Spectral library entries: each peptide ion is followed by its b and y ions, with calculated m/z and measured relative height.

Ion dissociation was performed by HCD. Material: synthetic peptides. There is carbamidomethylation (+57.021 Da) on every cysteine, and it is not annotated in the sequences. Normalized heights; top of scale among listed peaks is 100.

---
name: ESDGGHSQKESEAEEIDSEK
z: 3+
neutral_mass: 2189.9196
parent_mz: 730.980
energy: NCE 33
moz: [1393.633, 1271.513, 1265.538, 1142.471, 1136.495, 1055.439, 1049.463, 1031.446, 1022.914, 987.930, 930.416, 926.396, 920.421, 914.877, 901.906, 873.395, 857.364, 849.384, 804.865, 800.822, 798.301, 761.349, 736.300, 720.341, 697.320, 671.779, 670.243, 636.260, 591.298, 583.211, 571.739, 528.223, 478.214, 463.702, 460.714, 425.195, 363.187, 332.109, 296.153, 276.155, 217.082, 147.113]
y: [4, 3, 18, 2, 58, 7, 28, 25, 7, 31, 27, 10, 100, 12, 6, 17, 5, 76, 26, 16, 21, 4, 12, 65, 20, 12, 12, 14, 50, 20, 11, 24, 56, 8, 1, 1, 77, 6, 2, 14, 34, 43]
ion: ["y12", "b12", "y11", "b11", "y10", "b10", "y9", "y19++", "b19++", "y18++", "y17++", "b9", "y8", "b17++", "y16++", "y15++", "b16++", "y7", "y14++", "b15++", "b8", "y13++", "b14++", "y6", "y12++", "b13++", "b7", "b12++", "y5", "b6", "b11++", "b10++", "y4", "b9++", "y8++", "y7++", "y3", "b3", "y5++", "y2", "b2", "y1"]

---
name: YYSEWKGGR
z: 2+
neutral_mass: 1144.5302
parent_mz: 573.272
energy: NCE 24
moz: [982.474, 914.404, 857.383, 819.411, 732.379, 729.288, 603.336, 543.209, 491.741, 417.257, 414.166, 410.209, 366.693, 327.134, 302.172, 289.162, 232.140, 175.119]
y: [8, 1, 2, 100, 16, 4, 33, 7, 38, 20, 10, 65, 3, 31, 3, 23, 2, 3]
ion: ["y8", "b7", "b6", "y7", "y6", "b5", "y5", "b4", "y8++", "y4", "b3", "y7++", "y6++", "b2", "y5++", "y3", "y2", "y1"]

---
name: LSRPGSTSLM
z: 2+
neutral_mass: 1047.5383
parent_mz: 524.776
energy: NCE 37
moz: [935.461, 899.495, 848.429, 786.410, 699.378, 598.331, 393.709, 357.224, 299.669, 263.142, 201.123, 150.058]
y: [8, 27, 3, 100, 19, 6, 3, 19, 2, 18, 9, 85]
ion: ["y9", "b9", "y8", "b8", "b7", "b6", "b8++", "b3", "b6++", "y2", "b2", "y1"]

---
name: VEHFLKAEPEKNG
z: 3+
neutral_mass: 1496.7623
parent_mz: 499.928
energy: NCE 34
moz: [1132.600, 985.531, 954.504, 872.447, 825.462, 754.425, 744.352, 699.854, 673.315, 654.851, 635.333, 626.330, 590.803, 566.803, 544.273, 526.282, 513.246, 493.269, 477.756, 447.220, 436.727, 413.235, 377.716, 366.177, 318.177, 272.640, 229.118, 190.082]
y: [6, 8, 7, 7, 3, 4, 13, 5, 6, 4, 29, 34, 3, 15, 100, 6, 34, 6, 9, 7, 6, 8, 3, 47, 40, 46, 23, 20]
ion: ["y10", "y9", "b8", "y8", "b7", "b6", "y7", "y12++", "y6", "b11++", "y11++", "b5", "b10++", "y10++", "y5", "b9++", "b4", "y9++", "b8++", "y4", "y8++", "b7++", "b6++", "b3", "y3", "y5++", "b2", "y2"]

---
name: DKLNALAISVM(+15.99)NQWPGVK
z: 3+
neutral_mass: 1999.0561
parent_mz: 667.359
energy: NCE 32
moz: [1161.572, 1074.540, 1025.599, 975.472, 926.531, 839.499, 828.436, 726.414, 714.393, 707.872, 655.377, 586.335, 581.290, 542.293, 513.303, 488.239, 463.769, 400.255, 363.711, 357.213, 328.192, 303.203, 246.181, 244.129, 147.113]
y: [8, 8, 37, 25, 10, 16, 25, 42, 9, 2, 22, 28, 3, 18, 14, 7, 2, 100, 5, 7, 2, 10, 7, 4, 22]
ion: ["y10", "y9", "b10", "y8", "b9", "b8", "y7", "b7", "y6", "b13++", "b6", "y5", "y10++", "b5", "b10++", "y8++", "b9++", "y4", "b7++", "b3", "b6++", "y3", "y2", "b2", "y1"]

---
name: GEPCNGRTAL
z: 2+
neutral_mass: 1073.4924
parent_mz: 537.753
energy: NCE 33
moz: [888.436, 791.383, 631.352, 517.309, 444.721, 396.195, 203.139, 187.071, 132.102]
y: [40, 45, 34, 7, 100, 3, 2, 9, 4]
ion: ["y8", "y7", "y6", "y5", "y8++", "y7++", "y2", "b2", "y1"]

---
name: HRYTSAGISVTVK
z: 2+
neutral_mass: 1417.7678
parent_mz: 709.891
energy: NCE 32
moz: [1272.670, 1173.601, 1125.615, 1072.553, 973.485, 886.453, 773.369, 716.347, 703.435, 636.838, 587.304, 558.278, 536.780, 533.329, 487.246, 446.297, 443.730, 387.188, 347.229, 294.167, 246.181, 147.113]
y: [18, 26, 12, 30, 26, 43, 26, 8, 4, 6, 50, 5, 18, 18, 100, 7, 40, 17, 44, 16, 44, 68]
ion: ["b12", "b11", "y11", "b10", "b9", "b8", "b7", "b6", "y7", "b12++", "b11++", "b4", "b10++", "y5", "b9++", "y4", "b8++", "b7++", "y3", "b2", "y2", "y1"]

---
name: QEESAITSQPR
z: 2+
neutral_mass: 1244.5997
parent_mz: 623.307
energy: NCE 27
moz: [1117.548, 988.506, 974.443, 859.463, 846.384, 772.431, 759.352, 701.394, 658.304, 588.310, 559.278, 545.220, 487.262, 474.183, 430.235, 400.230, 387.151, 351.201, 272.172, 258.108, 175.119]
y: [5, 38, 1, 34, 1, 27, 1, 58, 3, 100, 1, 4, 27, 2, 1, 9, 9, 2, 20, 18, 2]
ion: ["y10", "y9", "b9", "y8", "b8", "y7", "b7", "y6", "b6", "y5", "y10++", "b5", "y4", "b4", "y8++", "y3", "b3", "y6++", "y2", "b2", "y1"]

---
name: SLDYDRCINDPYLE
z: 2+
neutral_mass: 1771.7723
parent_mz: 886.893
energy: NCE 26
moz: [1625.726, 1572.663, 1512.642, 1457.637, 1349.579, 1294.573, 1252.526, 1179.546, 1137.499, 1023.456, 1023.445, 910.372, 843.377, 813.367, 756.825, 750.342, 750.330, 675.293, 636.288, 626.767, 594.241, 569.253, 521.261, 479.214, 424.208, 316.150, 261.145, 201.123, 148.060]
y: [2, 3, 36, 2, 5, 4, 100, 4, 30, 22, 22, 7, 2, 9, 23, 10, 10, 26, 8, 24, 2, 2, 52, 2, 4, 9, 47, 12, 11]
ion: ["b13", "y12", "b12", "y11", "b11", "y10", "b10", "y9", "b9", "b8", "y8", "b7", "y13++", "b13++", "b12++", "b6", "y6", "b11++", "y5", "b10++", "b5", "b9++", "y4", "b4", "y3", "b3", "y2", "b2", "y1"]